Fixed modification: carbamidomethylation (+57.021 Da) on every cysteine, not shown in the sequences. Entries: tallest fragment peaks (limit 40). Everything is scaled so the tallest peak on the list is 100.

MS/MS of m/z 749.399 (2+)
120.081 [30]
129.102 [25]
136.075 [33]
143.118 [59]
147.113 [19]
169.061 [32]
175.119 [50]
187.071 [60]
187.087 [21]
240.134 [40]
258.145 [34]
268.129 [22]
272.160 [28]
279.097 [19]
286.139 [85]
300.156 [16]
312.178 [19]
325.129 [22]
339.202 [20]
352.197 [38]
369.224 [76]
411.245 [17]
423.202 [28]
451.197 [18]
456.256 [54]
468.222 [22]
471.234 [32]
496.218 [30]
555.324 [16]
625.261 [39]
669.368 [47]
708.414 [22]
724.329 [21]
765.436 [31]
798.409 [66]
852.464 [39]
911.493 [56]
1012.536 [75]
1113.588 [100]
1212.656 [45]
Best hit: Q[+0.9840]GVVTTLENVSPPR [99%]
Monoisotopic mass: 1496.7835 Da
Cleavages seen: 11 of 13
Observed mass: 1496.783 Da
Ions assigned: 1113.59: y10 | 286.14: b3 | 369.22: y3 | 1012.54: y9 | 798.41: y7 | 187.07: b2 | 911.49: y8 | 456.26: y4 | 175.12: y1 | 669.37: y6 | 1212.66: y11 | 352.20: y3-NH3 | 258.15: a3 | 169.06: b2-H2O | 268.13: b3-H2O | 555.32: y5

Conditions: organism=Homo sapiens. Sample details: clinical group: histologically normal; time: fetal; material: placenta; extract: basic reversed-phase peptide fractionation; method: basic reversed-phase fractionation, LTQ Orbitrap Elite; fraction: 06. Frag. method: HCD.